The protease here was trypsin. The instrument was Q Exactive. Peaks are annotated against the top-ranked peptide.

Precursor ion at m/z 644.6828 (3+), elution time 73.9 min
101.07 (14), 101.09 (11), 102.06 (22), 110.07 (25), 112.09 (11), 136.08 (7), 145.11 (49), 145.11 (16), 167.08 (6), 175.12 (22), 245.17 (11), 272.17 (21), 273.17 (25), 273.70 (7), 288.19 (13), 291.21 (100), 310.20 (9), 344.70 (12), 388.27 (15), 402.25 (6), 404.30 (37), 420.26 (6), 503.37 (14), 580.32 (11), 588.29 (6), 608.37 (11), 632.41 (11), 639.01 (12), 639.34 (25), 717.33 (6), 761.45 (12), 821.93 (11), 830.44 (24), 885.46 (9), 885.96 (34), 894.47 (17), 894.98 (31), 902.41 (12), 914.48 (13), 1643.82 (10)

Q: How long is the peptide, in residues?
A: 14 residues long.

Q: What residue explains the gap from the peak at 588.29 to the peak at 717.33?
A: The two peaks differ by 129.04; this matches glutamate (E), residue mass 129.04.

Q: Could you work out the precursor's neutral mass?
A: 1931.027 Da [(m/z − 1.00728) × 3].

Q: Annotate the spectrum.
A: 291.21 (y(1) +K(itraq4)) | 404.30 (y(2) +L) | 503.37 (y(3) +V) | 632.41 (y(4) +E) | 761.45 (y(5) +E) | 608.37 (y(9)^2+) | 830.44 (y(13)^2+) | 273.17 (b(1) +(itraq4)-Q) | 588.29 (b(4) +SNN) | 717.33 (b(5) +E) | 902.41 (b(7) +AN) | 821.93 (y(13)-NH3^2+) | 245.17 (a(1)) | 639.01 (prec-NH3^3+) | 101.07 (immonium Q) | 102.06 (immonium E) | 112.09 (immonium R-NH3) | 145.11 (cleaved tag) | 639.34 (prec-NH3^3+ M+1)

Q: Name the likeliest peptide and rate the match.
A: (itraq4)-QSNNEANLREEVLK(itraq4)
How sure: high

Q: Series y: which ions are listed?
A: y1, y2, y3, y4, y5, y9 and y13.